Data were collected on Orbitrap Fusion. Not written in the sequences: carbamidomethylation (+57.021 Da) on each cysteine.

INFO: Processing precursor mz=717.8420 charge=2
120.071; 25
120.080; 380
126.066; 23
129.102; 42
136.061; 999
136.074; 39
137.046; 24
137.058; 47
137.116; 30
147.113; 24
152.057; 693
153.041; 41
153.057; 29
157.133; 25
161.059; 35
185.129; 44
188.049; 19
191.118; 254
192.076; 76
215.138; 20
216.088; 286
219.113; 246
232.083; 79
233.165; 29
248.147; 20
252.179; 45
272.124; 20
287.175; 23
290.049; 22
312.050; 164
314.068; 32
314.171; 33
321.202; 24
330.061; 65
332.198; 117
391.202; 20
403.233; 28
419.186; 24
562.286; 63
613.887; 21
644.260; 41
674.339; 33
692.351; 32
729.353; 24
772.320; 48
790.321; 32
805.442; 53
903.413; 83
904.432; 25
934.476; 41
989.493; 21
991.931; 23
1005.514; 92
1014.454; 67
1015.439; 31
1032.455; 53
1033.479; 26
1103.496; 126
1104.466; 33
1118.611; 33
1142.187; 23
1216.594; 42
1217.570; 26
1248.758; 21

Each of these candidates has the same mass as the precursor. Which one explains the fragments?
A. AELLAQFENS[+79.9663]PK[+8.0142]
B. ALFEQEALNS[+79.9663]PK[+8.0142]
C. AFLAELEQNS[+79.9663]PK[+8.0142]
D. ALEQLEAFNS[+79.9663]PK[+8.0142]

Pick C, AFLAELEQNS[+79.9663]PK[+8.0142].

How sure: secure
Peak annotations:
ion	m/z
immonium F	120.080
y1-H2O+	137.116
a2+	191.118
b2+	219.113
y2+	252.179
int(LAE)	314.171
y3-H3PO4+	321.202
b3+	332.198
b4+	403.233
y3+	419.186
y5-NH3+	644.260
y6-H3PO4+	692.351
y6-H2O+	772.320
y6+	790.321
y7-H3PO4+	805.442
y7+	903.413
y8-H3PO4+	934.476
y9-H3PO4+	1005.514
y8-H2O+	1014.454
y8-NH3+	1015.439
y8+	1032.455
y9+	1103.496
y10-H3PO4+	1118.611
y10+	1216.594